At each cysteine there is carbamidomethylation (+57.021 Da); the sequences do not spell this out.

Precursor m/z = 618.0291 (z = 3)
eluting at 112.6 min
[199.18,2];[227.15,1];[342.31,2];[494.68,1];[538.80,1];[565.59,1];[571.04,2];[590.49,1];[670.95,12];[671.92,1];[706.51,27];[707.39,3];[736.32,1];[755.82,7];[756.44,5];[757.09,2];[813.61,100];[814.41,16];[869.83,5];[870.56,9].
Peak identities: {"a2": 199.18, "b2": 227.15, "b3": 342.31, "y11++": 670.95, "y12++": 706.51, "y13++": 756.44, "y14++": 813.61, "y15++": 869.83}
Peptide matches:
* ILDVASLEVLNEVNR(+6.02)R(+6.02) (highly likely)
Mods: a heavy SILAC label on R15 and a heavy SILAC label on R16
Elemental formula: C67[13C]12H138N24O26
Calculated monoisotopic mass: 1851.0617 Da
Mass error: +2.1 ppm
Intensity explained: 77%
Cleavages seen: 5 of 15
From protein: Stalled ribosome sensor GCN1 (GCN1, Q92616)
Taxon: Homo sapiens
Neutral mass: 1851.065 Da
Residues the ladder does not order: S6-R16

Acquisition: The sample is from Homo sapiens. enzyme=trypsin. Instrument: LTQ Orbitrap Velos, CID. Fragment tolerance: 0.5 m/z.